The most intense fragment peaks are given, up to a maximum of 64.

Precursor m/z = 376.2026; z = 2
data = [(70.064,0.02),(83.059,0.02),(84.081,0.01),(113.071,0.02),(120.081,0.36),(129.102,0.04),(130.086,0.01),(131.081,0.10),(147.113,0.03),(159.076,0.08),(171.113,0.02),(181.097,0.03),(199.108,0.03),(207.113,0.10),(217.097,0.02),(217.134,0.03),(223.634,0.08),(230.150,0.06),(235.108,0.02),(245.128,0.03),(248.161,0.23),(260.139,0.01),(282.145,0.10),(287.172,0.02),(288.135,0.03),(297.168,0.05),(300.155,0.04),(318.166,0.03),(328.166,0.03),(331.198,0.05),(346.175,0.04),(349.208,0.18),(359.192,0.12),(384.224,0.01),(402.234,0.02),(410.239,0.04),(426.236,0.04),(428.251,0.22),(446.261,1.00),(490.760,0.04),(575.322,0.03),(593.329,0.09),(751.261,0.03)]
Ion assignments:
  147.11 y1
  248.16 y2
  349.21 y3
  446.26 y4
  223.63 y4^2
  593.33 y5
  297.17 y5^2
  159.08 b2
  129.10 y1-18
  130.09 y1-17
  230.15 y2-18
  331.20 y3-18
  428.25 y4-18
  575.32 y5-18
  288.14 b3-18
  131.08 a2
  171.11 int. PT-28
  181.10 int. PT-18
  199.11 int. PT
  207.11 int. SF-28
  217.10 int. SF-18
  217.13 int. FP-28
  235.11 int. SF
  245.13 int. FP
  282.15 int. PTT-18
  300.16 int. PTT
  328.17 int. FPT-18
  346.18 int. FPT
  70.06 immonium P
  84.08 immonium K-17
  120.08 immonium F
What it could be:
1. ASFPTTK (confident, 99%)
Modified residues: none | Error: -0.7 ppm | Share of listed intensity explained: 88% | Backbone bonds with an ion: 5 of 6 | Neutral mass: 750.391 Da | Termini: one end was not made by the enzyme

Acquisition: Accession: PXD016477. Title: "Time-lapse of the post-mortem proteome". In terms of species, the sample is from Mus musculus. Dentaries cleaned, crushed, HCl-demineralised; pellet resuspended in ammonium bicarbonate/DTT/urea, trypsin digested; nano-LC C18 120 min gradient on Q Exactive, DDA top-10, label-free spectral counting. Sample conditions: strain: CBB6F1; material: mandible (dentary); genotype: wild type; treatment: post-mortem at 21 °C; time: 24 h post-mortem. Protein cleavage by trypsin. The peptides were measured on Q Exactive.